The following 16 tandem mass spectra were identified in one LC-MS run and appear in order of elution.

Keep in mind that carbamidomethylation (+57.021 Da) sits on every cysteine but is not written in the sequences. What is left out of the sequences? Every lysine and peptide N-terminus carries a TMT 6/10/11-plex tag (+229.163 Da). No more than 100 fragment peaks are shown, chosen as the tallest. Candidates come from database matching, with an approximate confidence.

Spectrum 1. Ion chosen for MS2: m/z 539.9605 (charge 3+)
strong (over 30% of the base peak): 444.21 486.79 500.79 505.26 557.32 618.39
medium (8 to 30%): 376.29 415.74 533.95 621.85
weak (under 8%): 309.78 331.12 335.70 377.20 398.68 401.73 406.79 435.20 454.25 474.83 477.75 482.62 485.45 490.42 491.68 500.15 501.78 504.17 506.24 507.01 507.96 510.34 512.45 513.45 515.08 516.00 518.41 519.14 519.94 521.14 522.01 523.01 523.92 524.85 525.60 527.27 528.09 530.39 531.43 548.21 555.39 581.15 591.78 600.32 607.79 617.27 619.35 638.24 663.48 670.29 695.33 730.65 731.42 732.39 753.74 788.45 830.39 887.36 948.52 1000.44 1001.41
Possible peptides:
1) SHSECGIIEK | 0.99
Monoisotopic mass: 1616.8598 Da
Intensity explained: 72%
Cleavages seen: 7 of 9
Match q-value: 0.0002
Source protein: Probable ATP-dependent RNA helicase DDX20 (DDX20, Q9UHI6)
Neutral mass: 1616.860 Da
Order not shown by the fragments: S1-H2, S3-E4
Annotated peaks:
500.79	b7(2+)
618.39	y3
505.26	y2
444.21	b6(2+)
557.32	b8(2+)
621.85	b9(2+)
376.29	y1
415.74	b5(2+)
533.95	p-18(3+)
619.35	y3 iso1
474.83	y6(2+)
1000.44	b7
309.78	y3(2+)
670.29	b4
788.45	y5
506.24	y2 iso1
731.42	y4
530.39	y7-18(2+)
454.25	b2
887.36	b6
491.68	b7-18(2+)
377.20	y1 iso1
732.39	y4 iso1
1001.41	b7 iso1

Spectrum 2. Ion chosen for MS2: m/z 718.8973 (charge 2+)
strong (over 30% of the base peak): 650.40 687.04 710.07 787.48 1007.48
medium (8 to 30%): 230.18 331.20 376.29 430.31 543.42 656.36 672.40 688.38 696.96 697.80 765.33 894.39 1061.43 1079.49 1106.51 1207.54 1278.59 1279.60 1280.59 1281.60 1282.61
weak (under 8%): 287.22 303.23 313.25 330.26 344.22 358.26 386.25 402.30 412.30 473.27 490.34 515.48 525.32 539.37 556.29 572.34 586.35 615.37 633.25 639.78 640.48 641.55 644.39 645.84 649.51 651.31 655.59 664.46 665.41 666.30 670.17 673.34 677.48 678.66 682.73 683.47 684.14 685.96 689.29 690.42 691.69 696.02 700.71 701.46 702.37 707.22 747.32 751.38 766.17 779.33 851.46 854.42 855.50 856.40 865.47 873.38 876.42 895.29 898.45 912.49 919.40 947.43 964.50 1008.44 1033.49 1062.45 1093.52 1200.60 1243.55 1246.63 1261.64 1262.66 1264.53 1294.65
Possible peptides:
1) TVIEDCNK | 0.99
Monoisotopic mass: 1435.7747 Da
Intensity explained: 49%
Cleavages seen: 7 of 7
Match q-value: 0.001
Source protein: Kinetochore protein Nuf2 (NUF2, Q9BZD4)
Neutral mass: 1435.780 Da
Order not shown by the fragments: none
Annotated peaks:
650.40	y3
787.48	b5
710.07	p-18(2+)
1007.48	y6
894.39	y5
1106.51	y7
765.33	y4
430.31	b2
543.42	b3
672.40	b4
331.20	b1
376.29	y1
1061.43	b7
402.30	a2
490.34	y2
1062.45	b7 iso1
947.43	b6
515.48	a3
876.42	y5-18
673.34	b4 iso1
412.30	b2-18
651.31	y3 iso1
525.32	b3-18
303.23	a1
644.39	a4
633.25	y3-17
1008.44	y6 iso1
358.26	y1-18
766.17	y4 iso1
895.29	y5 iso1

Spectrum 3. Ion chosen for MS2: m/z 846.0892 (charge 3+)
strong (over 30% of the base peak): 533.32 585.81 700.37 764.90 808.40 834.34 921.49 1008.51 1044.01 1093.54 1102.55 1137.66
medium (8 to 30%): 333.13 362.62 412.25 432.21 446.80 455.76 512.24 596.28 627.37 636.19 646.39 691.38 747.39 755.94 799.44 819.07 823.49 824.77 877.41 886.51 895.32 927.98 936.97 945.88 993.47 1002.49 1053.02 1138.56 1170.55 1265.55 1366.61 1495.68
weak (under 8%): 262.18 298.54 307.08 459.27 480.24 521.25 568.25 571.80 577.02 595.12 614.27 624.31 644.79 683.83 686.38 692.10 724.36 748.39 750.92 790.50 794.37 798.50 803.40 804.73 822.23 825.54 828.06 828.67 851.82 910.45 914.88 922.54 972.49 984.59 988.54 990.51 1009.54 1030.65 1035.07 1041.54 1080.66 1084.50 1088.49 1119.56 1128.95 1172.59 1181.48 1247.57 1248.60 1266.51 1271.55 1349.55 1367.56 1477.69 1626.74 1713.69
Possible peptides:
1) AGTHQVSMETQESSSTLTVASR | 0.99
Monoisotopic mass: 2535.2438 Da
Intensity explained: 83%
Cleavages seen: 19 of 21
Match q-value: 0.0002
Source protein: A-kinase anchor protein 10, mitochondrial (AKAP10, O43572)
Neutral mass: 2535.246 Da
Order not shown by the fragments: A1-T3
Annotated peaks:
764.90	b12(2+)
1137.66	y11
1008.51	y10
1093.54	b19-18(2+)
834.34	y8
585.81	b9(2+)
700.37	b11(2+)
808.40	b13(2+)
1102.55	b19(2+)
921.49	y9
533.32	y5
1044.01	b18-18(2+)
1002.49	b17(2+)
993.47	b17-18(2+)
936.97	b16-18(2+)
1053.02	b18(2+)
636.19	b10(2+)
747.39	y7
333.13	y3
1265.55	y12
691.38	b11-18(2+)
799.44	b13-18(2+)
646.39	y6
1366.61	y13
886.51	b15-18(2+)
823.49	b6
362.62	b5(2+)
412.25	b6(2+)
1138.56	y11 iso1
1170.55	b9
596.28	b4
945.88	b16(2+)
755.94	b12-18(2+)
432.21	y4
895.32	b15(2+)
455.76	b7(2+)
1495.68	y14
724.36	b5
1713.69	y16
1009.54	y10 iso1
1041.54	b8
1181.48	b21(2+)
1119.56	y11-18
1271.55	b10
521.25	b8(2+)
910.45	b7
1248.60	y12-17
459.27	b3
1367.56	y13 iso1
262.18	y2
1477.69	y14-18
1247.57	y12-18
1172.59	b21-18(2+)
922.54	y9 iso1
1626.74	y15
990.51	y10-18
1266.51	y12 iso1
624.31	y12-18(2+)
851.82	b14(2+)

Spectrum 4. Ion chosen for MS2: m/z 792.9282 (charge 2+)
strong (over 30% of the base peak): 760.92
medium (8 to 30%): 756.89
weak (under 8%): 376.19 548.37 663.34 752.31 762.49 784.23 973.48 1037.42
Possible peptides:
1) FNQGM(+15.99)VDTAK | 0.90
Monoisotopic mass: 1583.8383 Da
Intensity explained: 11%
Cleavages seen: 4 of 9
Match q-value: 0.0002
Source protein: Protein disulfide isomerase CRELD2 (CRELD2, Q6UXH1)
Neutral mass: 1583.842 Da
Order not shown by the fragments: F1-M5, T8-A9
Annotated peaks:
548.37	y3
1037.42	b7
762.49	y5
376.19	y1
663.34	y4

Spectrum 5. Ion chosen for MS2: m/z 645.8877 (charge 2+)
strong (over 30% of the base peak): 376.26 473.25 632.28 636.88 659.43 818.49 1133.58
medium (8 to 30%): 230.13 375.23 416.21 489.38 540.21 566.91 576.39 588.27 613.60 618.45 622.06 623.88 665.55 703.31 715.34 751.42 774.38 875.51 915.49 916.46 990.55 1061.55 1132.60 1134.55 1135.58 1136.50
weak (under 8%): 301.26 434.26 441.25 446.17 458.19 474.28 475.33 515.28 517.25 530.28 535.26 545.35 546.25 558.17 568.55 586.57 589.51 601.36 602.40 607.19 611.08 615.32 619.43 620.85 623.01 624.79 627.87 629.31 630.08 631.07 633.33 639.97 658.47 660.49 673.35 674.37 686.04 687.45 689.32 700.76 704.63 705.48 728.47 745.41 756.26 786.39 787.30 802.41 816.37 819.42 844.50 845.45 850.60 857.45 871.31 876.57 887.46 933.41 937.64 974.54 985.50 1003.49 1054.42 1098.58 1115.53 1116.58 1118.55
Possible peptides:
1) AGDLETVK | 0.99
Monoisotopic mass: 1289.7597 Da
Intensity explained: 26%
Cleavages seen: 6 of 7
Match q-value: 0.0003
Source protein: Poly [ADP-ribose] polymerase tankyrase-1 (TNKS, O95271)
Neutral mass: 1289.761 Da
Order not shown by the fragments: G2-D3
Annotated peaks:
473.25	b3
818.49	y5
636.88	p-18(2+)
376.26	y1
915.49	b7
990.55	y7
576.39	y3
715.34	b5
301.26	b1
705.48	y4
474.28	b3 iso1
475.33	y2
816.37	b6
887.46	a7
819.42	y5 iso1

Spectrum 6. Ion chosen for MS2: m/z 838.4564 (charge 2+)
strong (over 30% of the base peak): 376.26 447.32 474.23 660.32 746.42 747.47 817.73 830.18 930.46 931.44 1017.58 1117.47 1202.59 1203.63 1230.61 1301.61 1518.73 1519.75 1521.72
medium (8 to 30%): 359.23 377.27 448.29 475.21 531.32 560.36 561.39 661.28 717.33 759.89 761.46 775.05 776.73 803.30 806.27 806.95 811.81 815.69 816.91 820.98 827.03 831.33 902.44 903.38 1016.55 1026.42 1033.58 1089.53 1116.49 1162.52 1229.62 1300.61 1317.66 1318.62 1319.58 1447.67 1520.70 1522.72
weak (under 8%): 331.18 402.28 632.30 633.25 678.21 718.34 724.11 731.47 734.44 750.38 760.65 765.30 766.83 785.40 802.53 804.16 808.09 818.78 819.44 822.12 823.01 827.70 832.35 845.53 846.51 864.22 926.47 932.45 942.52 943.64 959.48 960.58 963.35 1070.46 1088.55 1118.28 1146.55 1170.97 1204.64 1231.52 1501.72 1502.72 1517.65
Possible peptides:
1) EDGEGNVWIAK | 0.99
Monoisotopic mass: 1674.8983 Da
Intensity explained: 34%
Cleavages seen: 10 of 10
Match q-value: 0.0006
Source protein: Tubulin--tyrosine ligase (TTL, Q8NG68)
Neutral mass: 1674.898 Da
Order not shown by the fragments: none
Annotated peaks:
474.23	b2
447.32	y2
746.42	y4
1202.59	y9
660.32	b4
930.46	b7
376.26	y1
560.36	y3
475.21	b2 iso1
1016.55	y7
1229.62	b9
1116.49	b8
661.28	b4 iso1
359.23	b1
448.29	y2 iso1
1300.61	b10
717.33	b5
531.32	b3
1317.66	y10
902.44	a7
331.18	a1
845.53	y5
632.30	a4
959.48	y6
718.34	b5 iso1
1088.55	a8
942.52	y6-17

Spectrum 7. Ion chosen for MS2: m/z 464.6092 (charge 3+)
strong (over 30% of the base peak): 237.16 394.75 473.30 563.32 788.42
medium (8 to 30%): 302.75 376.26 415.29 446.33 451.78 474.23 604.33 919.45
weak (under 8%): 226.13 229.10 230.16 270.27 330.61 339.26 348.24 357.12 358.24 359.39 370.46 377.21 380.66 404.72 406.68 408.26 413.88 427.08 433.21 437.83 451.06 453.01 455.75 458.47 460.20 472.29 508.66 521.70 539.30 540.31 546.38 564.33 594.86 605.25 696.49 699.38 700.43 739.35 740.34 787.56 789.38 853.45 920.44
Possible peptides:
1) SFVPQMPK | 0.95
Monoisotopic mass: 1390.8048 Da
Intensity explained: 78%
Cleavages seen: 4 of 7
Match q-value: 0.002
Source protein: Kinesin-like protein KIF13B (KIF13B, Q9NQT8)
Neutral mass: 1390.806 Da
Order not shown by the fragments: S1-V3, P4-Q5
Annotated peaks:
473.30	y2
394.75	b5(2+)
788.42	b5
237.16	y2(2+)
563.32	b3
415.29	y5(2+)
919.45	b6
376.26	y1
446.33	b2-18
604.33	y3
474.23	y2 iso1
302.75	y3(2+)
789.38	b5 iso1
564.33	b3 iso1
920.44	b6 iso1
508.66	b7(2+)
377.21	y1 iso1
605.25	y3 iso1

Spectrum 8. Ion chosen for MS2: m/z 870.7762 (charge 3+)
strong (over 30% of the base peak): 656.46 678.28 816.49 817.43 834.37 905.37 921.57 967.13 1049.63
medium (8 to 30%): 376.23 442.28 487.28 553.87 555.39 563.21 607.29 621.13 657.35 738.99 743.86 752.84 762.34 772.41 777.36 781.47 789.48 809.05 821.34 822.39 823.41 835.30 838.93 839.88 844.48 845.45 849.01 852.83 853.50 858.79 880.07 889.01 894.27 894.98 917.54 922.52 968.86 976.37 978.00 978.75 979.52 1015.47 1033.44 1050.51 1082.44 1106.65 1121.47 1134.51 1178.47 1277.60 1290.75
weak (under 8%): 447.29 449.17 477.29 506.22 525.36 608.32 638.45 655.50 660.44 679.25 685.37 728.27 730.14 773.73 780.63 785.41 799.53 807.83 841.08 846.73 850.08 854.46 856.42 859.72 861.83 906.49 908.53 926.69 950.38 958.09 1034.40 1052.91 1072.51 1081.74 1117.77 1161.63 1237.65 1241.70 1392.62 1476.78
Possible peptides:
1) LVLTPPAGAGPSGETGAAGVDGGCGGR | 0.99
Monoisotopic mass: 2609.3071 Da
Intensity explained: 65%
Cleavages seen: 19 of 26
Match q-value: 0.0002
Source protein: Hormone-sensitive lipase (LIPE, Q05469)
Neutral mass: 2609.307 Da
Order not shown by the fragments: L1-V2, P5-A7, P11-S12, G13-E14, G25-R27
Annotated peaks:
656.46	b4
834.37	y9
678.28	y7
1049.63	b9
967.13	b20(2+)
905.37	y10
921.57	b7
1106.65	b10
1033.44	y12
563.21	y6
845.45	y20(2+)
978.00	y23(2+)
853.50	b17(2+)
752.84	y17(2+)
1050.51	b9 iso1
889.01	b18(2+)
555.39	b3
809.05	b16-18(2+)
917.54	b19(2+)
1134.51	y13
777.36	y8
781.47	y18(2+)
657.35	b4 iso1
789.48	b15(2+)
844.48	b17-18(2+)
976.37	y11
978.75	b8
922.52	b7 iso1
738.99	b14(2+)
835.30	y9 iso1
743.86	y17-18(2+)
880.07	b18-18(2+)
1290.75	b12
1015.47	y12-18 or b21-18(2+)
442.28	b2
906.49	y10 iso1
1081.74	b23(2+)
506.22	y5
958.09	b20-18(2+)
638.45	b4-18
908.53	b19-18(2+)
1476.78	b14
1161.63	b24(2+)
679.25	y7 iso1
1072.51	b23-18(2+)
807.83	y19-18(2+)
449.17	y4
1034.40	y12 iso1

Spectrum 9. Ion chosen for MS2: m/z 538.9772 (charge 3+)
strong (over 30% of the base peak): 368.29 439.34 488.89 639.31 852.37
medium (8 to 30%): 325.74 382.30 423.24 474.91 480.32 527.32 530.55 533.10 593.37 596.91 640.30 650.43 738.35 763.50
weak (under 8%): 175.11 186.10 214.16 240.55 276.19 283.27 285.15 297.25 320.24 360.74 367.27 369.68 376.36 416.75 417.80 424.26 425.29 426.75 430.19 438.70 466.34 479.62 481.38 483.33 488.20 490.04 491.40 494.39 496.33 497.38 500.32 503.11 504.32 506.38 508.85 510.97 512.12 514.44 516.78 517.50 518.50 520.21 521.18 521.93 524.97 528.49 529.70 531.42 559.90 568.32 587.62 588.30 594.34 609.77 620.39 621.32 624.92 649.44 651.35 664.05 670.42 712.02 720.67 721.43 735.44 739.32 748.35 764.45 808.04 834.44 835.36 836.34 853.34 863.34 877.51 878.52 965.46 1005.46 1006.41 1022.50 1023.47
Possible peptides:
1) YSIGLLDM(+15.99)TK | 0.98
Monoisotopic mass: 1613.9104 Da
Intensity explained: 24%
Cleavages seen: 5 of 9
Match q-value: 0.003
Source protein: Cone cGMP-specific 3',5'-cyclic phosphodiesterase subunit alpha' (PDE6C, P51160)
Neutral mass: 1613.910 Da
Order not shown by the fragments: Y1-S2, L6-D7, M8-K10
Annotated peaks:
852.37	y5
650.43	b4
382.30	b5(2+)
763.50	b5
325.74	b4(2+)
593.37	b3
480.32	b2
533.10	p-18(3+)
426.75	y5(2+)
853.34	y5 iso1
483.33	y6(2+)
496.33	b7(2+)
651.35	b4 iso1
764.45	b5 iso1
594.34	b3 iso1
481.38	b2 iso1

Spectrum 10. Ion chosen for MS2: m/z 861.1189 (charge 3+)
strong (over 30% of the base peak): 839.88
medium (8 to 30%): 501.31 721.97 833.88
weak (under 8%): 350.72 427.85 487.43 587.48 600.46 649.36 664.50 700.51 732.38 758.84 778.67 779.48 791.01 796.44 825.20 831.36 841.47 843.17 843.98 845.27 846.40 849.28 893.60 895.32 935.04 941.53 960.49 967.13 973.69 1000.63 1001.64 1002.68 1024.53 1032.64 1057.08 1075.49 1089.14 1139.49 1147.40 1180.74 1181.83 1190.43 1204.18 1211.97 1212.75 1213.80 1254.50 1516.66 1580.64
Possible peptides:
1) KLPGFPTQDDEVM(+15.99)MLTER | 0.95
Monoisotopic mass: 2580.3333 Da
Intensity explained: 26%
Cleavages seen: 9 of 17
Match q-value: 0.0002
Source protein: Probable ATP-dependent RNA helicase DDX47 (DDX47, Q9H0S4)
Neutral mass: 2580.335 Da
Order not shown by the fragments: P3-F5, P6-Q8, M14-R18
Annotated peaks:
721.97	b9(2+)
501.31	b5(2+) or y4-17
1001.64	b5
843.98	b11(2+)
893.60	b12(2+)
700.51	b2
791.01	y13(2+)
1139.49	y9
1024.53	y8
664.50	b8(2+)
1580.64	y13
1254.50	y10
967.13	b13(2+)
587.48	b1
973.69	a5
1002.68	b5 iso1

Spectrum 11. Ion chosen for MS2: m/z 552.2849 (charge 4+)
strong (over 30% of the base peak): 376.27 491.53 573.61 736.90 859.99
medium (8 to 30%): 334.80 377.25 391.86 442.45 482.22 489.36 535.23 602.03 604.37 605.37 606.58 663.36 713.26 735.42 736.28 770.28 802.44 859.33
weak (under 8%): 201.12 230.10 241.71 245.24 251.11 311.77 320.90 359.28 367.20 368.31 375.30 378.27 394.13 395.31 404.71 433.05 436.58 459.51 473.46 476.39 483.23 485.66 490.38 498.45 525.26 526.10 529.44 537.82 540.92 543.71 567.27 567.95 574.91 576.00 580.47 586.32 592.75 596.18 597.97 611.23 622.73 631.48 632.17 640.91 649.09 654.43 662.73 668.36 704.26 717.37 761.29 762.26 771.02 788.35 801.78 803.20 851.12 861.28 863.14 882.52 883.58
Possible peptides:
1) HDWNYEHLFMDIK | 0.99
Monoisotopic mass: 2205.1083 Da
Intensity explained: 62%
Cleavages seen: 11 of 12
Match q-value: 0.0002
Source protein: E3 ubiquitin-protein ligase RNF213 (RNF213, Q63HN8)
Neutral mass: 2205.110 Da
Order not shown by the fragments: E6-H7
Annotated peaks:
376.27	y1
573.61	b11(3+)
491.53	b9(3+)
606.58	b7(2+)
442.45	b8(3+)
604.37	y3
482.22	b2
489.36	y2
770.28	y10(2+)
377.25	y1 iso1
859.33	b11(2+)
736.28	b9(2+)
334.80	b3(2+)
391.86	b4(2+)
735.42	y4
535.23	b10(3+)
713.26	y9(2+)
605.37	y3 iso1
662.73	b8(2+)
490.38	y2 iso1
245.24	y2(2+)
473.46	b5(2+)
882.52	y5
367.20	b1
359.28	y1-17
801.78	b10(2+)
483.23	b2 iso1

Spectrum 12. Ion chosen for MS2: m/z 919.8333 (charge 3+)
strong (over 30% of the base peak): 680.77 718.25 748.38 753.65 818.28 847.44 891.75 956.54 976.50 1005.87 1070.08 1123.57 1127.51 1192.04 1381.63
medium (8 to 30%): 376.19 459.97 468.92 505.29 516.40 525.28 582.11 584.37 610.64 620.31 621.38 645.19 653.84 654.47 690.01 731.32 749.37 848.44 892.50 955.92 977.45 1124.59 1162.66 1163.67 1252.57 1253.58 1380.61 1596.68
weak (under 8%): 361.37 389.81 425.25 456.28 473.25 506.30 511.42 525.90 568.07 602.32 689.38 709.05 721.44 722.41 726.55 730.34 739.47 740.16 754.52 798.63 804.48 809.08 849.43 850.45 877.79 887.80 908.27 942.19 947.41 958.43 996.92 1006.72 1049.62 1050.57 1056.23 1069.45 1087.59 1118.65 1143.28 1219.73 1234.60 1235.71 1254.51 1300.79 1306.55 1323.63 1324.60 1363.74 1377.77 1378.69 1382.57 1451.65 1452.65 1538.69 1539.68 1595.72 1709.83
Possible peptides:
1) LLQHGASLLGSAGAEFEVQDEK | 0.99
Monoisotopic mass: 2756.4751 Da
Intensity explained: 71%
Cleavages seen: 20 of 21
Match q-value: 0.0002
Source protein: TATA-binding protein-associated factor 172 (BTAF1, O14981)
Neutral mass: 2756.478 Da
Order not shown by the fragments: L1-L2
Annotated peaks:
818.28	b15(2+)
1005.87	b18(2+)
748.38	y4
891.75	b16(2+)
753.65	b14(2+)
1192.04	b21(2+)
847.44	y5
1127.51	b20(2+)
718.25	b13(2+)
976.50	y6
1123.57	y7
620.31	y3
645.19	b11-18(2+) or b11-17(2+)
1380.61	y10
582.11	b9(2+)
1124.59	y7 iso1
955.92	b17(2+)
610.64	b10(2+)
1252.57	y8
516.40	b8-18(2+)
848.44	y5 iso1
505.29	y2
1253.58	y8 iso1
749.37	y4 iso1
468.92	b7(2+)
977.45	y6 iso1
525.28	b8(2+)
1162.66	b9
731.32	y4-17
376.19	y1
584.37	b3
653.84	b11(2+)
621.38	y3 iso1
1163.67	b9 iso1
689.38	b12(2+)
1323.63	y9
1595.72	y13
721.44	b4
1069.45	b19(2+)
730.34	y4-18
425.25	b6(2+)
389.81	b5(2+)
1452.65	y11 iso1
506.30	y2 iso1
1451.65	y11
361.37	b4(2+)
1087.59	y19(2+)
726.55	y11(2+)
1049.62	b8
1219.73	b10
456.28	b2
958.43	y6-18
1538.69	y12
722.41	b4 iso1
1377.77	b12
1234.60	y8-18
602.32	y3-18

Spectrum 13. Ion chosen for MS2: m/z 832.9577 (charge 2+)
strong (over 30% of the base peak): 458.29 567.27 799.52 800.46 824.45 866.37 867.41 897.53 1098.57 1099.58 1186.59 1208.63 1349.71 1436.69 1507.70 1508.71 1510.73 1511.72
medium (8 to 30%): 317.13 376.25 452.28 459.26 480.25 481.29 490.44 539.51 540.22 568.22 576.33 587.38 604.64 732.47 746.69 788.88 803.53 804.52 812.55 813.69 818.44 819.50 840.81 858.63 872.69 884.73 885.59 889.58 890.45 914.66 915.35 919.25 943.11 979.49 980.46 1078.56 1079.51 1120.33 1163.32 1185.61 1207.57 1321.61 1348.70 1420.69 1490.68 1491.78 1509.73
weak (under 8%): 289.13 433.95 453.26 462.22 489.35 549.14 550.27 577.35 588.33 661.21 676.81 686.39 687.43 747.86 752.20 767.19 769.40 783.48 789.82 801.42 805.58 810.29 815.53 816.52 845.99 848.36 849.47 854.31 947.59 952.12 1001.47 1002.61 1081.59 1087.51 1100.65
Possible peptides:
1) SYSPSDLVELVAR | 0.99
Monoisotopic mass: 1663.8984 Da
Intensity explained: 29%
Cleavages seen: 9 of 12
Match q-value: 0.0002
Source protein: Elongator complex protein 3 (ELP3, Q9H9T3)
Neutral mass: 1663.901 Da
Order not shown by the fragments: S5-D6, L10-A12
Annotated peaks:
866.37	b6
799.52	y7
567.27	b3
897.53	y8-17
1098.57	y10
458.29	y4
480.25	b2
1207.57	b9
317.13	b1
1185.61	y11
568.22	b3 iso1
979.49	b7
452.28	a2
1348.70	y12
1490.68	b12
1078.56	b8
587.38	y5
549.14	b3-18
686.39	y6
462.22	b2-18
1081.59	y10-17
848.36	b6-18
1001.47	y9
289.13	a1

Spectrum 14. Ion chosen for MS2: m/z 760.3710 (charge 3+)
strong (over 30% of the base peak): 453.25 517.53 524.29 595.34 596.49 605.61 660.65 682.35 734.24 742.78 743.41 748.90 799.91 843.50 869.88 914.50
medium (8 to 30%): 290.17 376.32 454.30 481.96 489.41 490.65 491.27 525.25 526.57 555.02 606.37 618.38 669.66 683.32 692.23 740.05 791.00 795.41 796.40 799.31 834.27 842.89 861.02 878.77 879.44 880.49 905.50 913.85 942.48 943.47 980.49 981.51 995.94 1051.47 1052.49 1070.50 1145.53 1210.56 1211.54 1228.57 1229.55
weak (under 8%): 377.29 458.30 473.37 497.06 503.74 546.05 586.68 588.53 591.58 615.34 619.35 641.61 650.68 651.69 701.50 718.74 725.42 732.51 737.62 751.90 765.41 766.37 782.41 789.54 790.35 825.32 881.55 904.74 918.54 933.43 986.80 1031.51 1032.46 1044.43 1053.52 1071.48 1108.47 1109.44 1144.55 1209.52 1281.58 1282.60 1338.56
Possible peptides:
1) DICFNTAGTQFLSAAYDR | 0.99
Monoisotopic mass: 2278.0891 Da
Intensity explained: 35%
Cleavages seen: 15 of 17
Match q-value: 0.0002
Source protein: Pre-mRNA-processing factor 17 (CDC40, O60508)
Neutral mass: 2278.091 Da
Order not shown by the fragments: D1-I2, D17-R18
Annotated peaks:
682.35	y6
524.29	y4
453.25	y3
595.34	y5
660.65	b10-18(2+)
605.61	b9(2+)
742.78	b11(2+)
683.32	y6 iso1
942.48	y8
795.41	y7
799.31	b12(2+)
1051.47	b7
796.40	y7 iso1
525.25	y4 iso1
879.44	b5
669.66	b10(2+)
913.85	b15(2+)
842.89	b13(2+)
454.30	y3 iso1
980.49	b6
618.38	b3
1228.57	y11
290.17	y2
1070.50	y9
878.77	b14(2+)
765.41	b4
1108.47	b8
1282.60	y12-17
1209.52	b9
619.35	b3 iso1
1109.44	b8 iso1
458.30	b2

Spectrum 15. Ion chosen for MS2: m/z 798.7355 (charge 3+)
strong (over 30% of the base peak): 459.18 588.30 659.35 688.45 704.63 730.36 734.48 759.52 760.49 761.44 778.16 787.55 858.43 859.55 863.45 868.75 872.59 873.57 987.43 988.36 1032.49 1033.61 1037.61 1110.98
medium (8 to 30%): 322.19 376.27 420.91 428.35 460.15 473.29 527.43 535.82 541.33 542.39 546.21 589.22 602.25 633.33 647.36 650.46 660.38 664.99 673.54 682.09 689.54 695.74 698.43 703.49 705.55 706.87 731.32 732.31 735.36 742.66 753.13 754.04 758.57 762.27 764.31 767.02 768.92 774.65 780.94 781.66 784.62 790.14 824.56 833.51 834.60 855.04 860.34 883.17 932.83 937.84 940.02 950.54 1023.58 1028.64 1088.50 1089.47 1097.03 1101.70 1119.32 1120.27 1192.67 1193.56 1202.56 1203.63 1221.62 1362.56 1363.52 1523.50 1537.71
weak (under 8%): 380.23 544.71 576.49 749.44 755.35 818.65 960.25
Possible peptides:
1) VVLFALCCNTEQAAEHFR | 0.99
Monoisotopic mass: 2393.1823 Da
Intensity explained: 55%
Cleavages seen: 17 of 17
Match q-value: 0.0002
Source protein: Pogo transposable element with ZNF domain (POGZ, Q7Z3K3)
Neutral mass: 2393.185 Da
Order not shown by the fragments: none
Annotated peaks:
759.52	b5
872.59	b6
868.75	b13(2+)
659.35	y5
704.63	b10(2+)
760.49	b5 iso1
873.57	b6 iso1
588.30	y4
459.18	y3
730.36	y6
688.45	b4
1033.61	y17(2+)
858.43	y7
1110.98	b17(2+)
1032.49	b7
987.43	y8
660.38	y5 iso1
541.33	b3
731.32	y6 iso1
322.19	y2
1088.50	y9
1362.56	y11
428.35	b2
1363.52	y11 iso1
768.92	b11(2+)
682.09	y11(2+)
689.54	b4 iso1
1202.56	y10
602.25	y10(2+)
460.15	y3 iso1
589.22	y4 iso1
546.21	y13(3+)
1101.70	b17-18(2+)
1192.67	b8
542.39	b3 iso1
380.23	b5(2+)
818.65	y13(2+)
544.71	y9(2+)

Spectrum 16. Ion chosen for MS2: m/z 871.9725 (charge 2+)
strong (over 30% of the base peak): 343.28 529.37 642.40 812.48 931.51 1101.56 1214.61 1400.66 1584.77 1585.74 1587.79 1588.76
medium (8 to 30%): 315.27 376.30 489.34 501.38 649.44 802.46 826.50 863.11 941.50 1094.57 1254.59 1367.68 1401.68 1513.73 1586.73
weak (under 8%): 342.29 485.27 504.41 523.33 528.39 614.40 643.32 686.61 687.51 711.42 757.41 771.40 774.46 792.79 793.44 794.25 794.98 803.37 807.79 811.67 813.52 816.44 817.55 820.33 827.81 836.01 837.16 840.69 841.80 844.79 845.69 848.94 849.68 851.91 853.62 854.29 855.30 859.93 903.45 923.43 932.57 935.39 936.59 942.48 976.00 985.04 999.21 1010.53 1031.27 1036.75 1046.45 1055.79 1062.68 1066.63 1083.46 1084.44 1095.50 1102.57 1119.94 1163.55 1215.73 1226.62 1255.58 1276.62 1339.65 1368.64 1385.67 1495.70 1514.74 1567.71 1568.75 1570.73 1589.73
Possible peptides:
1) LWLCEYCLK | 0.99
Monoisotopic mass: 1741.9301 Da
Intensity explained: 67%
Cleavages seen: 8 of 8
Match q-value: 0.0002
Source protein: Histone acetyltransferase KAT8 (KAT8, Q9H7Z6)
Neutral mass: 1741.930 Da
Order not shown by the fragments: none
Annotated peaks:
1400.66	y8
1101.56	y6
1214.61	y7
529.37	b2
812.48	y4
642.40	b3
931.51	b5
343.28	b1
376.30	y1
1254.59	b7
941.50	y5
649.44	y3
1367.68	b8
1094.57	b6
802.46	b4
489.34	y2
863.11	p-18(2+)
315.27	a1
501.38	a2
1401.68	y8 iso1
614.40	a3
774.46	a4
1066.63	a6
1102.57	y6 iso1
1215.73	y7 iso1
923.43	y5-18
1226.62	a7
1084.44	y6-17
813.52	y4 iso1
1339.65	a8
932.57	b5 iso1
1368.64	b8 iso1
1083.46	y6-18
643.32	b3 iso1
942.48	y5 iso1
1255.58	b7 iso1
803.37	b4 iso1
1095.50	b6 iso1

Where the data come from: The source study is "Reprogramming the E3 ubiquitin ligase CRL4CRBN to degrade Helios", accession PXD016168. Source species: Homo sapiens. Conditions of this sample: run type: fraction series; strain: Jurkat; material: cells; health: T-cell acute lymphoblastic leukemia cell line; time: 4 hours; tmt channels: vehicle (DMSO) x3, ALV1 1 µM, ALV2 1 µM; fraction: 5. The sample was digested using trypsin. Peptides were fragmented with CID and the spectra were recorded on Orbitrap Fusion Lumos. The fragment scans are low resolution (about ±0.5 m/z).